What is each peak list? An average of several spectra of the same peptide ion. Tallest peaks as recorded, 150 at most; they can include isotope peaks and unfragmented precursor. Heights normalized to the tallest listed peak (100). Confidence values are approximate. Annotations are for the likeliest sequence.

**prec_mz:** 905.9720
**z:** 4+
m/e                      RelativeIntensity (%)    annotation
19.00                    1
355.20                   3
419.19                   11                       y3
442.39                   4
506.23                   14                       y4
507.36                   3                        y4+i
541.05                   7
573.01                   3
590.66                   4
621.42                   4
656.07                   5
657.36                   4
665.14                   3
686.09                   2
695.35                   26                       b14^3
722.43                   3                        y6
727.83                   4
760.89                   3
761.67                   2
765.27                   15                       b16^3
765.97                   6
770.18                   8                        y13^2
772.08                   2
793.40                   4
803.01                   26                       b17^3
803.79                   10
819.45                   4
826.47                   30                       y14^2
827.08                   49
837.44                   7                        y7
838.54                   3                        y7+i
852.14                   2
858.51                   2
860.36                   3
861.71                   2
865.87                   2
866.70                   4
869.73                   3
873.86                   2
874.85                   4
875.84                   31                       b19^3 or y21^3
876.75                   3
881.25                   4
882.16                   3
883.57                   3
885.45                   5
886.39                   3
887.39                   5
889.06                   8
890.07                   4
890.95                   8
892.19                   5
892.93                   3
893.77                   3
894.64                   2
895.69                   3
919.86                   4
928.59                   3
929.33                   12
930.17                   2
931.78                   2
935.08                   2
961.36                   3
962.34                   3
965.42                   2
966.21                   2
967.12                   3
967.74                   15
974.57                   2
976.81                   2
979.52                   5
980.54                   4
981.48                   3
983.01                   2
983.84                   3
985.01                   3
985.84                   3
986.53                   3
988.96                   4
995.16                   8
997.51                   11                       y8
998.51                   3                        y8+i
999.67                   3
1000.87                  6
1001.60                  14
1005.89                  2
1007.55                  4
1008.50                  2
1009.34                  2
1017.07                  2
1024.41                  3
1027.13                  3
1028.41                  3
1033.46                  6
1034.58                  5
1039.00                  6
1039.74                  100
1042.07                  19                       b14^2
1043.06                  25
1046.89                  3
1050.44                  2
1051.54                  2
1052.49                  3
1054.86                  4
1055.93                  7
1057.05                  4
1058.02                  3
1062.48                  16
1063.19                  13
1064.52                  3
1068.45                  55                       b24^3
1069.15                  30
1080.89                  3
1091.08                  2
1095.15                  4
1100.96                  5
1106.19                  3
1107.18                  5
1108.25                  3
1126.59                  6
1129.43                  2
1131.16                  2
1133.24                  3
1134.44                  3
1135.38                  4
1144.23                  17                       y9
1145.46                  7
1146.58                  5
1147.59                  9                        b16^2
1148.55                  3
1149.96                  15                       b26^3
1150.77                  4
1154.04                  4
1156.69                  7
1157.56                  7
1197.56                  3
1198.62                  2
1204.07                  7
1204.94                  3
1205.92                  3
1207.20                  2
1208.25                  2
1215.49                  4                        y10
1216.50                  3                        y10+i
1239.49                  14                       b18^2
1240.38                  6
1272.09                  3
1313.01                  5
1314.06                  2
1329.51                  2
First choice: [+304.2054]-TDHQPIK[+304.2054]EGALGNIPIIAFC[+57.0215]DTDSPM[+15.9949]R, very high, 99%
Mods: an iTRAQ 8-plex tag on the N-terminus, an iTRAQ 8-plex tag on K7, carbamidomethylation on C20 and oxidation on M26
Formula: C143[13C]14H254N42[15N]2O49S2
Calculated monoisotopic mass: 3619.8588 Da
Backbone bonds with an ion: 11 of 26
Protein's organism: Arabidopsis thaliana

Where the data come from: The biological material was derived from Arabidopsis thaliana. Fragmentation: CID. MS2 resolution: low (0.5 m/z tolerance).